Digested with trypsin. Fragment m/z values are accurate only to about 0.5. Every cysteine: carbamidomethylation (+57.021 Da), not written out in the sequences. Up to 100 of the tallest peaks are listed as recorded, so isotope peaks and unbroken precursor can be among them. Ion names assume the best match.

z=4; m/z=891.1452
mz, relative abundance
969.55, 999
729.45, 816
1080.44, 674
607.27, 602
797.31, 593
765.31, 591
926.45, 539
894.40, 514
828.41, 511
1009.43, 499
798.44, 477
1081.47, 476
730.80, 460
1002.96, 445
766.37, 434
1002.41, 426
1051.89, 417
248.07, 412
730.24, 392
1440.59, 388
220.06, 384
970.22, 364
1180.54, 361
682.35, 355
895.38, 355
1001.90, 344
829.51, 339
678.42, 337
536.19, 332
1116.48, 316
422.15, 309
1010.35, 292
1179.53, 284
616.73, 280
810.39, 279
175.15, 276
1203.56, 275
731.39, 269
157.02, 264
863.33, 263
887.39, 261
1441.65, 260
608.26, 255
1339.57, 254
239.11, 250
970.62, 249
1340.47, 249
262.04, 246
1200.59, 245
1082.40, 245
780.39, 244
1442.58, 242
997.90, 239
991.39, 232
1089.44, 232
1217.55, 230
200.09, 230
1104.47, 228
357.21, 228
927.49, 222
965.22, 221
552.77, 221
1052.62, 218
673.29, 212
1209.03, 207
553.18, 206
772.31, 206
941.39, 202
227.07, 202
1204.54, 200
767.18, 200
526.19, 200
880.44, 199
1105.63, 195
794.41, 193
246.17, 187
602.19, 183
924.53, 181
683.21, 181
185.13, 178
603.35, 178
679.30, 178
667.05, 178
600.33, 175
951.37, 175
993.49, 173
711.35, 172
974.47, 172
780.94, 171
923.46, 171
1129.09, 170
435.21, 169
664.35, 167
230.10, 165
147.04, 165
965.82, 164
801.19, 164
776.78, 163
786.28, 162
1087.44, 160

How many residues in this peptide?
31 residues.

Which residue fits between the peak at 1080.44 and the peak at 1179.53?
Gap 99.09: valine (V), residue mass 99.07.

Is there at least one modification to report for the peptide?
No, none.

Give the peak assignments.
147.04 is y1 +K | 262.04 is y2 +D | 422.15 is y3 +C | 536.19 is y4 +N | 607.27 is y5 +A | 678.42 is y6 +A | 765.31 is y7 +S | 894.40 is y8 +E | 1009.43 is y9 +D | 1080.44 is y10 +A | 1179.53 is y11 +V | 1339.57 is y12 +C | 1440.59 is y13 +T | 951.37 is y17^2 | 1002.41 is y18^2 +T | 1051.89 is y19^2 +V | 1116.48 is y20^2 +E | 248.07 is b2 +CS | 526.19 is b4 +YD | 863.33 is b7 +EHA | 991.39 is b8 +K | 1104.47 is b9 +L | 552.77 is b9^2 | 1203.56 is b10 +V | 602.19 is b10^2 | 730.80 is b12^2 +QE | 780.39 is b13^2 +V | 828.41 is b21^3 | 230.10 is b2-H2O | 1087.44 is b9-NH3 | 1052.62 is b18-H2O^2 | 220.06 is a2 | 608.26 is y5 13C | 679.30 is y6 13C | 895.38 is y8 13C | 1010.35 is y9 13C | 1081.47 is y10 13C | 1105.63 is b9 13C | 1204.54 is b10 13C | 1340.47 is y12 13C | 1441.65 is y13 13C

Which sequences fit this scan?
CSYDEHAKLVQEVTDFAKTCVADESAANCDK
Conf.: confident

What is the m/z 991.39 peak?
The ion observed at m/z 991.39 is b8. It represents the first 8 residues (CSYDEHAK), charge 1+.